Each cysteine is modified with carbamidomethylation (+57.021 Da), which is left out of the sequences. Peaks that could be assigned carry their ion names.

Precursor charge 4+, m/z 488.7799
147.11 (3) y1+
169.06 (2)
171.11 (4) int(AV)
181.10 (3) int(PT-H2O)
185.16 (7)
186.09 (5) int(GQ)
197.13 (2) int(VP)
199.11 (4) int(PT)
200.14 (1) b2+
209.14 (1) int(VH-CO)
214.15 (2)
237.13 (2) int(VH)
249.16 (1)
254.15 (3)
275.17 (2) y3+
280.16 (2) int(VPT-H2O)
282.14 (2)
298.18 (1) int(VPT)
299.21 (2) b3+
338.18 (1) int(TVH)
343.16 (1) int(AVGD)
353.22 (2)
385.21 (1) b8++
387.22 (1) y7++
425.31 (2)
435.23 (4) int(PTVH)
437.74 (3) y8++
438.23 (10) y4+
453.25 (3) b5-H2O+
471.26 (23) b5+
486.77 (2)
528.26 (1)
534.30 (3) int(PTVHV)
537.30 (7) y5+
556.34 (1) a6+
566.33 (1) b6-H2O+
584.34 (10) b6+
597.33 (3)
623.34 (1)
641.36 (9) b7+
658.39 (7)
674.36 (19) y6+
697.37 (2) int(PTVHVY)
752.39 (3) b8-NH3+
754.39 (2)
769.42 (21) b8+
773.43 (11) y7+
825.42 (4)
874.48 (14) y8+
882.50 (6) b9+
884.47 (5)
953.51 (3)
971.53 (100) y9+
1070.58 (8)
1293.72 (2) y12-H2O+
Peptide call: KAVGDLGQIVPTVHVYGAK
Probability: 99%
Modified residues: none
Bond coverage: 15 of 18
From protein: Serine hydrolase domain-containing protein (SMACR_03778, A0A8S8ZE55)
Taxon: Sordaria macrospora
Precursor neutral mass: 1951.090 Da

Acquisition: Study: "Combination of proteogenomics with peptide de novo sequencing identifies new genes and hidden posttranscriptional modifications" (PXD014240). The sample under study is from Sordaria macrospora. Sample details: strain: R19027 (wild type); genotype: wild type; genome: PRJNA391581; material: mycelium; time: 7 days; medium: BMM liquid medium; method: trypsin digestion, pH 8. The proteins underwent trypsin digestion.